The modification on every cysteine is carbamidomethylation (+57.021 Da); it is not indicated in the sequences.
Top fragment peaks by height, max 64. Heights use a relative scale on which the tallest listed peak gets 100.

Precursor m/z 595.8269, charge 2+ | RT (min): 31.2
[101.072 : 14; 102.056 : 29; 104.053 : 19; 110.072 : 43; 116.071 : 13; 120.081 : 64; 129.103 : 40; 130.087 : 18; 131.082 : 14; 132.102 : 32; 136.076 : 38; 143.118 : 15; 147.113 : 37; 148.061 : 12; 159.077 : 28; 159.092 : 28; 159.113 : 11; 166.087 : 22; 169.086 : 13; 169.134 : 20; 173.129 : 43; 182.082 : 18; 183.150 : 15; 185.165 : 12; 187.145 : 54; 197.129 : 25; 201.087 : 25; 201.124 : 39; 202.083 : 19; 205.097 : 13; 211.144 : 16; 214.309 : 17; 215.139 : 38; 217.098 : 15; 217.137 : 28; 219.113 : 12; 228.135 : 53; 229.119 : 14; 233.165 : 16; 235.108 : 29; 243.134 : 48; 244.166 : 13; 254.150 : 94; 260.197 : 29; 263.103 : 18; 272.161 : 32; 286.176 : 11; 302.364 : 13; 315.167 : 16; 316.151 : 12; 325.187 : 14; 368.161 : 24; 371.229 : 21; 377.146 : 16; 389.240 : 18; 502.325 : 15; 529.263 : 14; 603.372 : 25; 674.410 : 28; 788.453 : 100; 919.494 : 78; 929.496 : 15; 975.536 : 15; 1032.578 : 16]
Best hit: ASLMNATIEIK, probability 99%
Modifications: none
Explained intensity: 39%
Backbone bonds with an ion: 9 of 10
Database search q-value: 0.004
Precursor neutral mass: 1189.639 Da
Fragment matches: 147.113 -> y1 | 260.197 -> y2 | 389.240 -> y3 | 502.325 -> y4 | 603.372 -> y5 | 674.410 -> y6 | 788.453 -> y7 | 919.494 -> y8 | 1032.578 -> y9 | 159.077 -> b2 | 272.161 -> b3 | 129.103 -> y1-H2O | 130.087 -> y1-NH3 | 371.229 -> y3-H2O | 254.150 -> b3-H2O | 131.082 -> a2 | 244.166 -> a3 | 286.176 -> internal ATI | 102.056 -> imm. E | 104.053 -> imm. M

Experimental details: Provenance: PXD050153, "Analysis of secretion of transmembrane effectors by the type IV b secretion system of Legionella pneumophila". The sample analysed here came from Legionella pneumophila. Protein cleavage by trypsin. Which instrument and fragmentation? Q Exactive and HCD.